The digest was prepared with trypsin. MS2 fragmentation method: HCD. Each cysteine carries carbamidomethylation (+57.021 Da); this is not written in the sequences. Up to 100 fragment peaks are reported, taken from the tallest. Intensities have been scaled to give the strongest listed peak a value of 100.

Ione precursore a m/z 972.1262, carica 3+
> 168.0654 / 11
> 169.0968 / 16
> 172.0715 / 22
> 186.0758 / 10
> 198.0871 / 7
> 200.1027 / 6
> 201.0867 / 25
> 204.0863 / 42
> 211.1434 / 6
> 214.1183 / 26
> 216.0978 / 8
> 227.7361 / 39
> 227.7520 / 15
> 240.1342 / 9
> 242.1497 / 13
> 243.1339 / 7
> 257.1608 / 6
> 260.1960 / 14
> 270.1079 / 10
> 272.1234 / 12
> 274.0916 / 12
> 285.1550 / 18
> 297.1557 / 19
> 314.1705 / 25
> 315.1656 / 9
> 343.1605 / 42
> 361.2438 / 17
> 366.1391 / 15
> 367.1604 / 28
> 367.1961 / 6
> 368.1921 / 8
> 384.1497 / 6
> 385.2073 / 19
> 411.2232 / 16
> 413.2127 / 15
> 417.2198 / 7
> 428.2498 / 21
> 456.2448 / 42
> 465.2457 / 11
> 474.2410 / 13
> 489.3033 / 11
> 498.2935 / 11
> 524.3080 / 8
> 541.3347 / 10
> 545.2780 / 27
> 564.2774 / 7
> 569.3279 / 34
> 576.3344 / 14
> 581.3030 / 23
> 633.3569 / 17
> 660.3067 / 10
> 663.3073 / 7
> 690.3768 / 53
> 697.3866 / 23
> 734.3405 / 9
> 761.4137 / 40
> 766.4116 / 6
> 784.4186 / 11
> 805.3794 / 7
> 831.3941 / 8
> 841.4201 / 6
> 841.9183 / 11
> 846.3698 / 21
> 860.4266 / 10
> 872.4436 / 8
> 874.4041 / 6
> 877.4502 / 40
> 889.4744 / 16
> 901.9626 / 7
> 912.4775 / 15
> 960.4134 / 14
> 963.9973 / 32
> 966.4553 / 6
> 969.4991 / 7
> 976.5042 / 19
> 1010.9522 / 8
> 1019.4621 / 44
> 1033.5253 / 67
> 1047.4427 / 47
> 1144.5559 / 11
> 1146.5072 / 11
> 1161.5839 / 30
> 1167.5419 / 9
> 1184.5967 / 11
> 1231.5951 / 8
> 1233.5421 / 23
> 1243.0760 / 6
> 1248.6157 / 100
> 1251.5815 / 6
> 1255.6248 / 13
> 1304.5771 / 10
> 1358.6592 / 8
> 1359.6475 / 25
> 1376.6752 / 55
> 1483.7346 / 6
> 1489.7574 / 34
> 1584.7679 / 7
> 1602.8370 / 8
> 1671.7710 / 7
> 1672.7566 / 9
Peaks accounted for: 417.2198 (y5) | 474.2410 (y6) | 545.2780 (y7) | 660.3067 (y8) | 846.3698 (y10) | 960.4134 (y11) | 1047.4427 (y12) | 1146.5072 (y13) | 1233.5421 (y14) | 1304.5771 (y15) | 1671.7710 (y19) | 1019.4621 (y23^2) | 1167.5419 (y26^2) | 1251.5815 (y28^2) | 172.0715 (b2) | 285.1550 (b3) | 413.2127 (b4) | 581.3030 (b6) | 877.4502 (b9) | 1010.9522 (y23-17^2) | 1243.0760 (y28-17^2) | 564.2774 (b6-17) | 860.4266 (b9-17) | 257.1608 (a3) | 966.4553 (prec-17^3) | 240.1342 (int(APA)) | 270.1079 (int(PGD)) | 297.1557 (int(QPA)) | 367.1604 (int(PPGD)) | 368.1921 (int(APAQ)) | 465.2457 (int(PAPAQ))
Leading candidate: GNLQPAPAQPPGDPAAQASVSNGEDAGGGAGR (99%)
Mods: none
Chemical formula: C119H188N40O46
Calculated monoisotopic mass: 2913.3601 Da
Bonds covered: 16 of 31
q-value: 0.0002
Precursor neutral mass: 2913.357 Da
Stretches of unproven order: G1-N2, P5-A6, P7-Q9, P10-D13, P14-Q17, G23-E24, G28-R32
Likely interfering peptide: AAAELLQSQGSQAGGSQTLK, charge 2, m/z 973.00; its peaks: 214.1183 (b3) | 260.1960 (y2) | 343.1605 (b4) | 361.2438 (y3) | 456.2448 (b5) | 489.3033 (y4) | 569.3279 (b6) | 576.3344 (y5) | 633.3569 (y6) | 690.3768 (y7) | 697.3866 (b7) | 761.4137 (y8) | 784.4186 (b8) | 889.4744 (y9) | 912.4775 (b9) | 969.4991 (b10) | 976.5042 (y10) | 1033.5253 (y11) | 1161.5839 (y12) | 1248.6157 (y13) | 1255.6248 (b13) | 1376.6752 (y14) | 1489.7574 (y15) | 1584.7679 (b17) | 1602.8370 (y16)